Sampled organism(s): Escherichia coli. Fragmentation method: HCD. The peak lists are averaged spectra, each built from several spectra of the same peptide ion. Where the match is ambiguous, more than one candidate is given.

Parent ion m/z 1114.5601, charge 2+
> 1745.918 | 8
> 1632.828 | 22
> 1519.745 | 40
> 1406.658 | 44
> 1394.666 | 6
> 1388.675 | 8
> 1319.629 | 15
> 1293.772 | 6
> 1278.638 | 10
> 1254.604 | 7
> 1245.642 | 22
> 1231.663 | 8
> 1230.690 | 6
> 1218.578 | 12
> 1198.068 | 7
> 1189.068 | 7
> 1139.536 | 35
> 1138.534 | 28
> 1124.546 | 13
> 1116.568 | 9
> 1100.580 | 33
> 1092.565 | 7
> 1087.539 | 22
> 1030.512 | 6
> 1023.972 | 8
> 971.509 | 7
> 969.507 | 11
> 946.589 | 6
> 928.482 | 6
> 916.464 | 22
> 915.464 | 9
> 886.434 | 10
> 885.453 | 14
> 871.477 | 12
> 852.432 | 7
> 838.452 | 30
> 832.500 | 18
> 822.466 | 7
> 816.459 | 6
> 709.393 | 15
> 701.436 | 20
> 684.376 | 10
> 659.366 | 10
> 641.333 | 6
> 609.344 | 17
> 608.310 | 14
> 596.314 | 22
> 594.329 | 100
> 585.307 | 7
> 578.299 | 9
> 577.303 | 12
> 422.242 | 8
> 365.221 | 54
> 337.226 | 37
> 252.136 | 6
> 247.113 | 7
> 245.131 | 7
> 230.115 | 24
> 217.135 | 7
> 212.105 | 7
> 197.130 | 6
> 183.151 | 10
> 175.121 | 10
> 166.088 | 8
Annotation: 175.121 (y1); 659.366 (y5); 1030.512 (y9); 1087.539 (y10); 1218.578 (y11); 1319.629 (y12); 1406.658 (y13); 1519.745 (y14); 1632.828 (y15); 1745.918 (y16); 596.314 (b7); 709.393 (b8); 578.299 (b7-H2O)
Putative peptide: AAGPDALIISTMGGAQDYLAHR (90%)
Modified residues: none; Theoretical neutral mass: 2227.1056 Da; Bonds covered: 10 of 21; Stretches of unproven order: A1-A6, G14-D17, Y18-H21